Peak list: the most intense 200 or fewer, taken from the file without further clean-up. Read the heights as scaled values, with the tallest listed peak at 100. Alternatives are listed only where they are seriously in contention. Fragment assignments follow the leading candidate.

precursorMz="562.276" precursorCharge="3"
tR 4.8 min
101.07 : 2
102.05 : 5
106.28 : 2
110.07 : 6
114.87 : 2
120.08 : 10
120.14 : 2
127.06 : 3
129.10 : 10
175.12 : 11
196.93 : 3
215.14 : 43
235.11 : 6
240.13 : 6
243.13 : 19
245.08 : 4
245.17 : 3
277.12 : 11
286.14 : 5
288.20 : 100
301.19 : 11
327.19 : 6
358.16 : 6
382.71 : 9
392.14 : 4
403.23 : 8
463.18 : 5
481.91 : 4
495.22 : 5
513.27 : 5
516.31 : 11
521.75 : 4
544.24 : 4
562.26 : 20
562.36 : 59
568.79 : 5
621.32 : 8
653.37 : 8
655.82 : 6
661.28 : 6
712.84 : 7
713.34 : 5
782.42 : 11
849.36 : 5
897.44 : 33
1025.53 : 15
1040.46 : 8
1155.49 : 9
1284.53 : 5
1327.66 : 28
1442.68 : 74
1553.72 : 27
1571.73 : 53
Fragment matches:
ion	m/z
y(1) +R	175.12
y(2) +I	288.20
y(3) +D	403.23
y(4) +L	516.31
y(5) +H	653.37
y(5)++	327.19
y(6) +E	782.42
y(7) +D	897.44
y(8) +K	1025.53
y(8)++	513.27
y(11) +SSQ	1327.66
y(12) +D	1442.68
y(13) +E	1571.73
b(2) +LE	243.13
b(3) +D	358.16
y(6)-H2O++	382.71
y(9)-NH3++	568.79
y(11)-NH3++	655.82
y(12)-H2O++	712.84
y(13)-H2O	1553.72
a(2)	215.14
internal ED	245.08
Q immonium	101.07
E immonium	102.05
H immonium	110.07
y(12)-H2O++ 13C	713.34
Candidate: LEDSSQKDEHLDIR - 99%
Precursor neutral mass: 1683.806 Da | Order not shown by the fragments: S4-Q6

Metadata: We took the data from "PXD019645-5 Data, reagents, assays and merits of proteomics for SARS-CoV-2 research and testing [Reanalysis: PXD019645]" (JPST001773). Digestion protease: trypsin. The mass spectrometer used for acquisition was Orbitrap Fusion Lumos.